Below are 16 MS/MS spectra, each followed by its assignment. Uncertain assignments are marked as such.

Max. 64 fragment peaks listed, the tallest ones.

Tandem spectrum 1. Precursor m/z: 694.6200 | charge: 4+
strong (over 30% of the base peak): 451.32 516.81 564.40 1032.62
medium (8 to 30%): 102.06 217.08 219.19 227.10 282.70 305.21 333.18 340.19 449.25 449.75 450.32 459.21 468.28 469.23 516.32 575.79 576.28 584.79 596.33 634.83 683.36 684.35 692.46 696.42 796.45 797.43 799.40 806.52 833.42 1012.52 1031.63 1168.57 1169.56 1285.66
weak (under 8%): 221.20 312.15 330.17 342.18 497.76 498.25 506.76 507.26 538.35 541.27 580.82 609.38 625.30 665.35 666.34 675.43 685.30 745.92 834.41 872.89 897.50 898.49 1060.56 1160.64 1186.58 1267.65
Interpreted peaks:
102.06  imm E
217.08  TD internal
227.10  EP internal
282.70  y2^2
312.15  LTD-H2O internal
330.17  LTD internal
340.19  PEL internal
451.32  y1
459.21  LDTE internal
468.28  b1
469.23  EPEL internal
516.81  y6^2
564.40  y2
596.33  b2
665.35  b3-H2O
666.34  b3-NH3
675.43  y3-H2O
683.36  b3
745.92  y10^2
796.45  b4
806.52  y4
897.50  b5
1012.52  b6
1032.62  y6
1168.57  b8-H2O
1169.56  b8-NH3
1186.58  b8
1267.65  b9-H2O
1285.66  b9
Sequence: [+304.2054]-YQSLTDSSVLDTEPELQ[+0.9840]IK[+304.2054], probability 0.65; alternatively [+304.2054]-YQSLTDSSVLDTEPELQIK[+304.2054] via the M+1 peak, probability 0.05

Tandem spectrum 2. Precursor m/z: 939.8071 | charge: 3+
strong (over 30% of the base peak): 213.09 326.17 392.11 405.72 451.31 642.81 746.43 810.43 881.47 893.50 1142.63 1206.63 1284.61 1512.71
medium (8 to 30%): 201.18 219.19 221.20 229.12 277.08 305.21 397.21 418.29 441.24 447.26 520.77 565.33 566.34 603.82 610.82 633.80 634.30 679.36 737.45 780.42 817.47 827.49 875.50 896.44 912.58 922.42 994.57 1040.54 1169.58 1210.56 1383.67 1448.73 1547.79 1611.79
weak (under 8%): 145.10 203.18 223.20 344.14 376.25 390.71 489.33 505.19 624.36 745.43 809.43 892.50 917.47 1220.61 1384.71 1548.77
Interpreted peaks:
213.09  PD internal
229.12  VE internal
305.21  whole tag
326.17  EVP internal
344.14  EDV internal
397.21  y4-NH3^2
405.72  y4^2
418.29  b1
441.24  y5^2
451.31  y1
566.34  y2
603.82  y8^2
746.43  y4-CH4SO
810.43  y4
817.47  y5-CH4SO
881.47  y5
1040.54  b6
1142.63  y8-CH4SO
1169.58  b7
1206.63  y8
1284.61  b8
1383.67  b9
1512.71  b10
1611.79  b11
Sequence: [+304.2054]-IMNTIM[+31.9898]EDVEVPDIAPM[+15.9949]DK[+304.2054], probability 0.50; alternatively [+304.2054]-IM[+31.9898]NTIMEDVEVPDIAPM[+15.9949]DK[+304.2054], probability 0.40

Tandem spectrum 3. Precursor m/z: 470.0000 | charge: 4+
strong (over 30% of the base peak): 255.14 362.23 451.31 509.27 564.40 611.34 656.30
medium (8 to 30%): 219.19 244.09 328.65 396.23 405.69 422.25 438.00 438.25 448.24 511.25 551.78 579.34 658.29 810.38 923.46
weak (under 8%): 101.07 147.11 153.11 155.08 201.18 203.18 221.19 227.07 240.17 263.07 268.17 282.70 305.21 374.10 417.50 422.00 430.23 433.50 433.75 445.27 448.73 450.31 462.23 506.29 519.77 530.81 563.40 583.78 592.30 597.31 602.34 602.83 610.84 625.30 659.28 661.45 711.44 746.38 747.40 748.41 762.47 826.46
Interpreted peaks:
101.07  imm Q
268.17  PGI internal
282.70  y2^2
305.21  whole tag
362.23  b1
396.23  PGIQ internal
451.31  y1
511.25  PGIQD internal
564.40  y2
579.34  y8-CH4SO^2
602.83  y8-NH3^2
611.34  y8^2
656.30  b3
711.44  y3
810.38  b5
826.46  y4
923.46  b6
Sequence: [+304.2054]-GMM[+31.9898]PGIQDM[+15.9949]LK[+304.2054], probability 0.55; alternatively [+304.2054]-GM[+31.9898]MPGIQDM[+15.9949]LK[+304.2054], probability 0.35

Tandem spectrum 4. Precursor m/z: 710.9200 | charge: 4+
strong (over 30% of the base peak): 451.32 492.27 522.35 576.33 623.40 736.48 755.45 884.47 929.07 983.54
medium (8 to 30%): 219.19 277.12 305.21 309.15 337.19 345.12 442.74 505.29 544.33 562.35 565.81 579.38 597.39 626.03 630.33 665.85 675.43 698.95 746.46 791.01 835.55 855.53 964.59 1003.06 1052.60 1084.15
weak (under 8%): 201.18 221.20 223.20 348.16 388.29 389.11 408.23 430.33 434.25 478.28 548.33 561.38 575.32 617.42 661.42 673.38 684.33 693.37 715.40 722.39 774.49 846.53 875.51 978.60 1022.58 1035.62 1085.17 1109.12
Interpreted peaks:
277.12  FE internal
305.21  whole tag
309.15  PPN internal
434.25  b1
451.32  y1
505.29  b2
522.35  y2
548.33  a3
562.35  K[+304.2054]E internal
576.33  b3
617.42  ALK[+304.2054] internal
623.40  y3
661.42  K[+304.2054]EV internal
673.38  b4
675.43  LK[+304.2054]E internal
684.33  PPNVFE internal
698.95  y7^2
736.48  y4
746.46  EALK[+304.2054] internal
755.45  y15^3
774.49  LK[+304.2054]EV internal
791.01  y9^2
835.55  y5
846.53  y10-H2O^2
855.53  y10^2
884.47  b6
929.07  y11^2
964.59  y6
978.60  y12^2
983.54  b7
1003.06  b13^2
1035.62  y13^2
1052.60  b14^2
1084.15  y14^2
1109.12  b15^2
Sequence: [+304.2054]-EAAPPNVFEALK[+304.2054]EVLTAK[+304.2054] via the M+1 peak, probability 0.99
Mods: an iTRAQ 8-plex tag on the N-terminus, an iTRAQ 8-plex tag on K12 and an iTRAQ 8-plex tag on K18; Chemical formula: C109[13C]21H215N30[15N]3O36; Calculated mass: 2838.6623 Da; Intensity explained: 67%; Bonds covered: 16 of 17; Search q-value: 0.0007

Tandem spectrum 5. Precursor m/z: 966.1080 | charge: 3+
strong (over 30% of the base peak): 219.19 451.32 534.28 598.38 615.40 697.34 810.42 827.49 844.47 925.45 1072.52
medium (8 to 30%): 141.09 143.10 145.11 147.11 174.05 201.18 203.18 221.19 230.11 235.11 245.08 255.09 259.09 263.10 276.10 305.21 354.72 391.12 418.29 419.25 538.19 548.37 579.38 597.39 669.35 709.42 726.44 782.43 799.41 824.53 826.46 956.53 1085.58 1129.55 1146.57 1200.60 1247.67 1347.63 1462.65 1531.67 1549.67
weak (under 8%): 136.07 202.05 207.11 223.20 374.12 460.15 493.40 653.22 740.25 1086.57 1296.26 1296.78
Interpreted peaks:
136.07  imm Y
207.11  SF-CO internal
230.11  TQ internal
235.11  SF internal
245.08  DE internal
259.09  EE internal
263.10  DF internal
276.10  GW[+31.9898] internal
374.12  DEE internal
391.12  GW[+31.9898]D internal
419.25  b1
451.32  y1
534.28  b2
538.19  DFGW[+31.9898] internal
598.38  y2
669.35  a3
697.34  b3
709.42  y3-NH3
726.44  y3
782.43  a4
810.42  b4
827.49  y4
925.45  b5
956.53  y5
1072.52  b6
1085.58  y6
1129.55  b7
1200.60  y7
1462.65  b9
1531.67  b10-H2O
1549.67  b10
Sequence: [+304.2054]-NDYIDFGW[+31.9898]DSFDEETQFK[+304.2054], probability 0.90
Mods: an iTRAQ 8-plex tag on the N-terminus, dioxidation on W8 and an iTRAQ 8-plex tag on K18; Chemical formula: C117[13C]14H182N28[15N]2O44; Calculated mass: 2895.3337 Da; Intensity explained: 65%; Bonds covered: 16 of 17; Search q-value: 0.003

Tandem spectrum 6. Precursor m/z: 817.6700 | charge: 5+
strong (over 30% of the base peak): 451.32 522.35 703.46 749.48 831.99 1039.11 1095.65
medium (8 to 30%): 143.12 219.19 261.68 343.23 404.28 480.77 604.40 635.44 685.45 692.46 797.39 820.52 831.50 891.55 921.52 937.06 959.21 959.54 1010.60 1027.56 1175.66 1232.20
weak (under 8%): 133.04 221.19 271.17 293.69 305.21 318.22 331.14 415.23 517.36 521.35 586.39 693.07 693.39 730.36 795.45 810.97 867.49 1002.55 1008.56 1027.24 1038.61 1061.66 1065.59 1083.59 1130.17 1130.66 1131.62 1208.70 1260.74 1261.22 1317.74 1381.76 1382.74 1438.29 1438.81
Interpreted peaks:
133.04  imm C(cam)
261.68  y2^2
305.21  whole tag
318.22  y3^2
331.14  GIC[+57.0215] internal
404.28  b1
415.23  PIFG internal
451.32  y1
517.36  b2
522.35  y2
586.39  b3-H2O
604.40  b3
635.44  y3
685.45  b4-H2O
692.46  y4
703.46  b4
749.48  y5
810.97  y14^2
820.52  y6
831.99  b10^2
867.49  y15^2
891.55  y7
937.06  b12^2
1010.60  b13^2
1039.11  b14^2
1061.66  y9
1095.65  b15^2
1131.62  b8
1175.66  b16^2
1208.70  y10
1232.20  b17^2
1317.74  b19^2
1381.76  b20^2
1438.29  b21^2
Sequence: [+304.2054]-VISVPDSEVK[+304.2054]PIFGIC[+57.0215]LGNQLM[+15.9949]GIAAGGIAK[+304.2054] via the M+1 peak, probability 0.98
Mods: an iTRAQ 8-plex tag on the N-terminus, an iTRAQ 8-plex tag on K10, carbamidomethylation on C16, oxidation on M22 and an iTRAQ 8-plex tag on K31; Chemical formula: C162[13C]21H308N45[15N]3O51S2; Calculated mass: 4082.3040 Da; Intensity explained: 75%; Bonds covered: 23 of 30; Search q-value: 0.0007

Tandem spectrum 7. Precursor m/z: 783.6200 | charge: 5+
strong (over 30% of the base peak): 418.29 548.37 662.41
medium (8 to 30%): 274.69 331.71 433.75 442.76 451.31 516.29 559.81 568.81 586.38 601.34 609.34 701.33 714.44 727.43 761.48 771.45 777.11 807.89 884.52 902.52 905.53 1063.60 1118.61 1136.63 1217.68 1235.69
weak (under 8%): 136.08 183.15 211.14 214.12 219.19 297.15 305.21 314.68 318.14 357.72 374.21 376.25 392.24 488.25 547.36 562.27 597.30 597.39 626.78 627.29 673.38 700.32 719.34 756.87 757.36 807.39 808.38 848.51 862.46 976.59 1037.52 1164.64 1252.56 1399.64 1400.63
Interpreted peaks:
136.08  imm Y
183.15  PI-CO internal
211.14  PI internal
214.12  VN internal
274.69  y2^2
297.15  PAQ internal
305.21  whole tag
331.71  y3^2
374.21  PIY internal
418.29  b1
451.31  y1
488.25  PIYGG internal
548.37  y2
586.38  b3
601.34  PIYGGI internal
662.41  y3
714.44  b4
761.48  y4
848.51  y5
884.52  b6-H2O
902.52  b6
905.53  y6
1063.60  y8
1118.61  b8-H2O
1136.63  b8
1164.64  y9
1217.68  b9-H2O
1235.69  b9
Sequence: [+304.2054]-IPAQSTFSVPIYGGIFNNM[+15.9949]EFLTSAGSVNPK[+304.2054] via the M+3 peak, probability 0.70; alternatively [+304.2054]-IPAQSTFSVPIYGGIFN[+0.9840]NM[+15.9949]EFLTSAGSVNPK[+304.2054] via the M+2 peak, probability 0.05; alternatively [+304.2054]-IPAQSTFSVPIYGGIFNN[+0.9840]M[+15.9949]EFLTSAGSVNPK[+304.2054] via the M+2 peak, probability 0.05

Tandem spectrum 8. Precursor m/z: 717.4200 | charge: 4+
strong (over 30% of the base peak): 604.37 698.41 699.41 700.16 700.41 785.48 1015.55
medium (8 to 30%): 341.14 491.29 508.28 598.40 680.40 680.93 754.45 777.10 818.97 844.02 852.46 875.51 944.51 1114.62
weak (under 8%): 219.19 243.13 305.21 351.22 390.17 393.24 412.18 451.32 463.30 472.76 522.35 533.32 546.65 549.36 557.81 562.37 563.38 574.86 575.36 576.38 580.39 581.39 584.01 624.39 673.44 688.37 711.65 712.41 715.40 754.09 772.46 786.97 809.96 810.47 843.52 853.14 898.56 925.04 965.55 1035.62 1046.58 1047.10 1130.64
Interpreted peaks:
341.14  PAGD internal
393.24  y5-H2O^2
412.18  PAGDA internal
451.32  y1
463.30  a1
491.29  b1
522.35  y2
574.86  y8-H2O^2
575.36  y8-H2O^2+i
576.38  a2
604.37  b2
624.39  y9-H2O^2
680.93  y10-H2O^2
754.45  b4-H2O
772.46  b4
785.48  y5-H2O
898.56  y6-H2O
944.51  b6
1015.55  b7
1035.62  y7-H2O
1114.62  b8
Sequence: [+304.2054]-WLPAGDAVLEMIVLHLPSPAK[+304.2054] via the M+1 peak, probability 0.90
Mods: an iTRAQ 8-plex tag on the N-terminus and an iTRAQ 8-plex tag on K21; Chemical formula: C120[13C]14H217N31[15N]2O33S; Calculated mass: 2864.6448 Da; Intensity explained: 38%; Bonds covered: 8 of 20; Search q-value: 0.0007

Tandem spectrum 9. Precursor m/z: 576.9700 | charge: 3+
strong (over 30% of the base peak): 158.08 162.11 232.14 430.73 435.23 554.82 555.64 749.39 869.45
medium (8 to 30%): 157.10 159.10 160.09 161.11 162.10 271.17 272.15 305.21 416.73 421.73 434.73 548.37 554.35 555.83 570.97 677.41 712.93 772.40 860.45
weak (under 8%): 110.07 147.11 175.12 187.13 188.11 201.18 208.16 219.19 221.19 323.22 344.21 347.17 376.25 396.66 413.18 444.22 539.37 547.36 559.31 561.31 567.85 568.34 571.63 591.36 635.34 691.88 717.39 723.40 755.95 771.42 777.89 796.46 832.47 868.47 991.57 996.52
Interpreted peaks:
110.07  imm H
175.12  y1
232.14  y2
272.15  y5-H2O^2
347.17  y3
376.25  b1
421.73  b5-H2O^2
430.73  b5^2
435.23  y8^2
555.64  precursor-CH4SO^3
561.31  y5
570.97  precursor-H2O^3
635.34  b9^2
691.88  b10^2
723.40  b4
749.39  b11^2
772.40  y7
777.89  b12^2
796.46  b5-CH4SO
832.47  a5
860.45  b5
869.45  y8
Sequence: [+304.2054]-AIM[+15.9949]SHPPNTIN[+0.9840]GR, probability 0.99
Mods: an iTRAQ 8-plex tag on the N-terminus, oxidation on M3 and deamidation on N11; Chemical formula: C66[13C]7H121N22[15N]O23S; Calculated mass: 1727.8932 Da; Intensity explained: 50%; Bonds covered: 9 of 12; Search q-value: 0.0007

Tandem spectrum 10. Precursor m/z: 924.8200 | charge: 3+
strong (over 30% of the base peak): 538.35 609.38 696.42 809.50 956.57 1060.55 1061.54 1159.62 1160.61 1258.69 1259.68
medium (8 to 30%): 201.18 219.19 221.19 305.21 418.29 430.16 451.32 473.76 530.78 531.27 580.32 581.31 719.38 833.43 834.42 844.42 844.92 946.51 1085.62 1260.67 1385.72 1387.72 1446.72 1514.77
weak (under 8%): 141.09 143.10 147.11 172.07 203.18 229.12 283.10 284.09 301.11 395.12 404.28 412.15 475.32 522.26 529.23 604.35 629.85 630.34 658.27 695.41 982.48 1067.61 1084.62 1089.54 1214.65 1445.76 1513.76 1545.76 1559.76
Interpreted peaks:
229.12  VE internal
305.21  whole tag
418.29  b1
430.16  GN[+0.9840]EQ internal
451.32  y1
475.32  b2
538.35  y2
604.35  b3
609.38  y3
696.42  y4
719.38  b4
809.50  y5
833.43  b5
946.51  b6
956.57  y6
1060.55  b7
1084.62  y7
1085.62  y7+i
1159.62  b8
1258.69  b9
1385.72  y10
1387.72  b10
1514.77  y11
Sequence: [+304.2054]-LGEDNINVVEGN[+0.9840]EQFISASK[+304.2054], probability 0.55; alternatively [+304.2054]-LGEDNINVVEGNEQ[+0.9840]FISASK[+304.2054], probability 0.35

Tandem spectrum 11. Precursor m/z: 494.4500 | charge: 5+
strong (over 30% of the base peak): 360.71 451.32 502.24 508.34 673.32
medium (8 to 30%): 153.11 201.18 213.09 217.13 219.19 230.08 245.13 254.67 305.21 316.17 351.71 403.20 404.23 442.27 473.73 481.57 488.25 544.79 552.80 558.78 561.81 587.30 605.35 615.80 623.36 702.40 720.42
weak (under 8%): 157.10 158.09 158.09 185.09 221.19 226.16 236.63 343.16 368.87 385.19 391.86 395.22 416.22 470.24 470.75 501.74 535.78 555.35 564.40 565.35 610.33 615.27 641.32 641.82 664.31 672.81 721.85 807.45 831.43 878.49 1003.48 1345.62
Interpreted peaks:
157.10  SP-CO internal
185.09  SP internal
213.09  DP internal
217.13  PF-CO internal
226.16  y1^2
230.08  GGD internal
245.13  PF internal
254.67  y2^2
305.21  whole tag
316.17  PFA internal
343.16  DGLG internal
360.71  y4^2
395.22  y5-H2O^2
403.20  PFAS internal
404.23  y5^2
416.22  b4^2
442.27  b1
451.32  y1
473.73  b5^2
502.24  b6^2
508.34  y2
552.80  y8-H2O^2
555.35  b2
558.78  b7^2
561.81  y8^2
587.30  b8^2
605.35  y3-H2O
615.27  PFASPD internal
615.80  b9^2
623.36  y3
664.31  b10-H2O^2
673.32  b10^2
702.40  y4-H2O
720.42  y4
721.85  b11^2
807.45  y5
831.43  b4
878.49  y6
1003.48  b6
1345.62  b10
Sequence: [+304.2054]-HLM[+15.9949]EDGLGGDPFASPDGK[+304.2054] via the M+1 peak, probability 0.99
Mods: an iTRAQ 8-plex tag on the N-terminus, oxidation on M3 and an iTRAQ 8-plex tag on K18; Chemical formula: C93[13C]14H167N27[15N]2O35S; Calculated mass: 2466.2310 Da; Intensity explained: 79%; Bonds covered: 16 of 17; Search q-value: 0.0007

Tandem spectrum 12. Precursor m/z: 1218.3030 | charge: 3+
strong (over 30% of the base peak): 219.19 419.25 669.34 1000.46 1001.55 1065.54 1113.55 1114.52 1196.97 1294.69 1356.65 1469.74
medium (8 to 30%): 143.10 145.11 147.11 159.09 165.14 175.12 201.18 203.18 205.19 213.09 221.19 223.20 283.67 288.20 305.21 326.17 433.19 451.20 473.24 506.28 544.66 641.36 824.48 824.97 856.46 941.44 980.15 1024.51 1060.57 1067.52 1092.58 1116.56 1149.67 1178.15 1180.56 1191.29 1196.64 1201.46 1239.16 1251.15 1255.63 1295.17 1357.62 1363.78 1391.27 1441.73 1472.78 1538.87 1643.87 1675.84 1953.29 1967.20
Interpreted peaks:
159.09  imm W
175.12  y1
288.20  y2
305.21  whole tag
419.25  b1
473.24  PLFD internal
506.28  b2
641.36  a3
669.34  b3
856.46  y12^2
1000.46  b5
1065.54  y9
1092.58  y16^2
1113.55  b6
1116.56  y10-CH4SO
1180.56  y10
1294.69  b16^2
1356.65  b8
1441.73  a9
1469.74  b9
Sequence: [+304.2054]-NSYW[+15.9949]ELWGLPLFDVK[+304.2054]DPASVM[+15.9949]FELR, probability 0.70

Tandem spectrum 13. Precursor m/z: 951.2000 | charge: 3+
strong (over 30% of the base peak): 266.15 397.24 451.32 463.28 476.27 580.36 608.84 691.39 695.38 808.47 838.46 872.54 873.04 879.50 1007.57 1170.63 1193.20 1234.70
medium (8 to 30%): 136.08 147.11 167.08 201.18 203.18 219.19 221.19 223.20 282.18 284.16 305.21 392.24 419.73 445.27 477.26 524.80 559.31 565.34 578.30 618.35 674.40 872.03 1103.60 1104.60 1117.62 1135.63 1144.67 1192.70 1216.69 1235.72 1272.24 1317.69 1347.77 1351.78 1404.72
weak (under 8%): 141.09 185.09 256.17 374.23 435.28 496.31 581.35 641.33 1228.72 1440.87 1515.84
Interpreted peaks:
136.08  imm Y
167.08  PS-H2O internal
185.09  PS internal
256.17  AAL internal
266.15  PSV-H2O internal
284.16  PSV internal
397.24  IPSV internal
451.32  y1
477.26  b2
496.31  PSVLV internal
578.30  b3
580.36  y2
691.39  b4
695.38  y3
808.47  y4
838.46  b5
879.50  y5
1007.57  y7
1117.62  b8-H2O
1135.63  b8
1170.63  y8
1216.69  b9-H2O
1234.70  b9
1317.69  y9
1347.77  b10
1404.72  y10
Sequence: [+304.2054]-GDTIFIPSVLVSFYGAALDEK[+304.2054] via the M+1 peak, probability 0.99
Mods: an iTRAQ 8-plex tag on the N-terminus and an iTRAQ 8-plex tag on K21; Chemical formula: C119[13C]14H208N28[15N]2O38; Calculated mass: 2849.5676 Da; Intensity explained: 53%; Bonds covered: 16 of 20; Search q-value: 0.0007

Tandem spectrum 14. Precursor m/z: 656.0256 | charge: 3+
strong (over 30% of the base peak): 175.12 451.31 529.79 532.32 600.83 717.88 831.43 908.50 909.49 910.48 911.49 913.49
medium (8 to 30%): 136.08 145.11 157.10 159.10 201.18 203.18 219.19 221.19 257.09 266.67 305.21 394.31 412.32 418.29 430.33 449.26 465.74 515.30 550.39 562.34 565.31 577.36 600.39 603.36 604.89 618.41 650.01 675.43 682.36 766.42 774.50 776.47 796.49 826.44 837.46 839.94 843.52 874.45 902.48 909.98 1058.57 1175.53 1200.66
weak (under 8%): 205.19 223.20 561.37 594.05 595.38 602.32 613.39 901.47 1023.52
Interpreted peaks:
136.08  imm Y
175.12  y1
266.67  y4^2
449.26  b2
515.30  y4-NH3
532.32  y4
562.34  b3
603.36  y5
650.01  precursor-H2O^3
675.43  b4
766.42  y6
774.50  b5
837.46  y7
908.50  y8
1058.57  b7
1175.53  y10-NH3
1200.66  b9
Sequence: [+304.2054]-GSILVFDAAYAPFIR, carrying a sodium ion in place of a proton (+21.982 Da) at an undetermined site, probability 0.90

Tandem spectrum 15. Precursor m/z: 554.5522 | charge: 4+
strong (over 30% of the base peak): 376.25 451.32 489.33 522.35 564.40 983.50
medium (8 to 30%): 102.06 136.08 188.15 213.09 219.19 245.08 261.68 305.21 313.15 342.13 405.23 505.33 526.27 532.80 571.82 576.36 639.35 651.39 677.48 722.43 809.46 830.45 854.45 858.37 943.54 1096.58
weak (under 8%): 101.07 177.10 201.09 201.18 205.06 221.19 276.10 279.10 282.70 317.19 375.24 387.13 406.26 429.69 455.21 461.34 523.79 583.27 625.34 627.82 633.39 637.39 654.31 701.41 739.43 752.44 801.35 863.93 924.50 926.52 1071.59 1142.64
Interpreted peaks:
101.07  imm Q
102.06  imm E
201.09  AE internal
205.06  M[+15.9949]G internal
213.09  PD internal
245.08  DE internal
261.68  y2^2
276.10  AM[+15.9949]G internal
305.21  whole tag
317.19  y3-H2O^2
342.13  PDE internal
376.25  b1
451.32  y1
461.34  a2
489.33  b2
505.33  y2-NH3
522.35  y2
583.27  PDEIQ internal
627.82  y9-H2O^2
633.39  y3-H2O
651.39  y3
654.31  PDEIQA internal
701.41  b4
722.43  y4
830.45  b5
863.93  y13^2
926.52  y6
943.54  b6
1071.59  b7
1142.64  b8
Sequence: [+304.2054]-AIPDEIQAM[+15.9949]GFAEAK[+304.2054], probability 0.99
Mods: an iTRAQ 8-plex tag on the N-terminus, oxidation on M9 and an iTRAQ 8-plex tag on K15; Chemical formula: C84[13C]14H159N23[15N]2O30S; Calculated mass: 2214.1816 Da; Intensity explained: 60%; Bonds covered: 12 of 14; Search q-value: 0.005

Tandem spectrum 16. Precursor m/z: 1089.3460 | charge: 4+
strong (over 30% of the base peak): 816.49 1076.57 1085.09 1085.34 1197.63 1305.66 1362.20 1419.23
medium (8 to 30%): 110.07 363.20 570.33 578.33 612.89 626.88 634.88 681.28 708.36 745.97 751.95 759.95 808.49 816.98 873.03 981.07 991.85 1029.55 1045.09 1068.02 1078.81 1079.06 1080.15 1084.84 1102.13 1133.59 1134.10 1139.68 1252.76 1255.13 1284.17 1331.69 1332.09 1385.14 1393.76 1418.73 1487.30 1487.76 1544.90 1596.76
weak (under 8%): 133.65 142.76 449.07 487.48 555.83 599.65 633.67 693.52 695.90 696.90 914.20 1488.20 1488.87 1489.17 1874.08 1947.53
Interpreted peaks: none
Sequence: unassigned

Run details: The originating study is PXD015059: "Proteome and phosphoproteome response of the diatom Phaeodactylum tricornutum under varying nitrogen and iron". Sample: Phaeodactylum tricornutum. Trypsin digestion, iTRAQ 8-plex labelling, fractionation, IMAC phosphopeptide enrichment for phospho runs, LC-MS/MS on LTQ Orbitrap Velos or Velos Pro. Proteolysis: trypsin. MS/MS acquired on LTQ Orbitrap Velos.